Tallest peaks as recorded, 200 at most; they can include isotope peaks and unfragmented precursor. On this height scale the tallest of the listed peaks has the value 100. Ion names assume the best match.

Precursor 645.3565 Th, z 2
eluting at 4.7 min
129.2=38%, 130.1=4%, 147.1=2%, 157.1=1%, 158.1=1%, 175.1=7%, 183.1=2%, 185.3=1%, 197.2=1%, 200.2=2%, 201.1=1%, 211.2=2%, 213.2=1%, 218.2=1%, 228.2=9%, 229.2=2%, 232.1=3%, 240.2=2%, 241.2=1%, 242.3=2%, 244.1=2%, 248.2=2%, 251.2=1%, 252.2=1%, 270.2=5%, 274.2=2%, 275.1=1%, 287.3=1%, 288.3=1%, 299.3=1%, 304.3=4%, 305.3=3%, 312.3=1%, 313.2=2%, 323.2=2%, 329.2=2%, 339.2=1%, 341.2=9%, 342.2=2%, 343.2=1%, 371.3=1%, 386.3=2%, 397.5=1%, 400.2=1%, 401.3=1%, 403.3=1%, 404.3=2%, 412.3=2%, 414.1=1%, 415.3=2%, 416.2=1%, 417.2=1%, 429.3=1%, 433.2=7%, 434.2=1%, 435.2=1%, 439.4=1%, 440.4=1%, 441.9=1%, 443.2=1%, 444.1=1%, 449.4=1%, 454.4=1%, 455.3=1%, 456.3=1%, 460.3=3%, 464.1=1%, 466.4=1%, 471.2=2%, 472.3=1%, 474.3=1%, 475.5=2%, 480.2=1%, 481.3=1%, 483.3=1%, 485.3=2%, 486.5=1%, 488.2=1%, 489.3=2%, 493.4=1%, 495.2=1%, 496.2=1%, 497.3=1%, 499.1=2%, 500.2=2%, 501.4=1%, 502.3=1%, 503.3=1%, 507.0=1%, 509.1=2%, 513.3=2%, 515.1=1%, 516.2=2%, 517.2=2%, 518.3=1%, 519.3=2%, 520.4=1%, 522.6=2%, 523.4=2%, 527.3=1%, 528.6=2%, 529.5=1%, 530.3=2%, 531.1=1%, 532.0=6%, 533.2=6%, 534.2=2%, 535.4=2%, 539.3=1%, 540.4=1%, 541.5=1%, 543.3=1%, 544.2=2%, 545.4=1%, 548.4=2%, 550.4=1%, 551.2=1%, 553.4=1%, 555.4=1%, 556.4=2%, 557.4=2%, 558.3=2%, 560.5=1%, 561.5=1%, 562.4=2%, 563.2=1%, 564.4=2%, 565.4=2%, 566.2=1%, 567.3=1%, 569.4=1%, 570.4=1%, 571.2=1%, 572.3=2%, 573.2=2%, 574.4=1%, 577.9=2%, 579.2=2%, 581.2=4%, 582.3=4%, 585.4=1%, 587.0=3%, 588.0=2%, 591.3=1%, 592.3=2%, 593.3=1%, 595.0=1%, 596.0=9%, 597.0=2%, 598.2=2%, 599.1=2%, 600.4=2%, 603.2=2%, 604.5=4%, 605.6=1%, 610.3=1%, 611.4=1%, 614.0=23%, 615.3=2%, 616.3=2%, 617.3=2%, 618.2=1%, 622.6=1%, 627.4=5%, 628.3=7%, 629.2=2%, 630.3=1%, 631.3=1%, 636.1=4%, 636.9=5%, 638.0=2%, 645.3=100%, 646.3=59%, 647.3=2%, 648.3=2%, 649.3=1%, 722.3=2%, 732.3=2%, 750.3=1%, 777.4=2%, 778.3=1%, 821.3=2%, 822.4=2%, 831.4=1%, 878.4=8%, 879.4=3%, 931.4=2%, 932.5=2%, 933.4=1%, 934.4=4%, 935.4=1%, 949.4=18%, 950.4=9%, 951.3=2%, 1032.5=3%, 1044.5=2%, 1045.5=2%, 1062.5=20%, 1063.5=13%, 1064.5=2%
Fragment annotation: 147.1 is y1 +K; 248.2 is y2 +T; 533.2 is y4 +RE; 648.3 is y5 +D; 777.4 is y6 +E; 878.4 is y7 +T; 949.4 is y8 +A; 1062.5 is y9 +I; 532.0 is y9(2+); 596.0 is y10(2+) +K; 228.2 is b2 +VK; 341.2 is b3 +I; 412.3 is b4 +A; 513.3 is b5 +T; 129.2 is y1-18; 323.2 is b3-18; 200.2 is a2; 636.1 is prec-18(2+); 534.2 is y4 isotope; 649.3 is y5 isotope; 778.3 is y6 isotope; 879.4 is y7 isotope; 950.4 is y8 isotope; 1063.5 is y9 isotope
Match: VKIATEDRETK, almost certain, 99%
Modified residues: none
Calculated mass: 1288.6987 Da
Matched intensity: 26%
Cleavages seen: 9 of 10
Protein: RNA-binding protein YhbY (yhbY, P0AGK6)
Residues: 49-59
Order not shown by the fragments: R8-E9

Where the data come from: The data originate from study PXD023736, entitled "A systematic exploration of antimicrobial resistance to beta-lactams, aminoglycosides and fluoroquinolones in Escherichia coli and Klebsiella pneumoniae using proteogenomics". The sample analysed here came from Escherichia coli. Recorded for this sample: material: cell pellet; medium: Mueller-Hinton II broth; time: overnight culture. Protein cleavage by trypsin. The measurements used Orbitrap Fusion Lumos as the mass spectrometer and HCD for fragmentation. Fragments were measured at unit resolution, so match them within 0.5 m/z.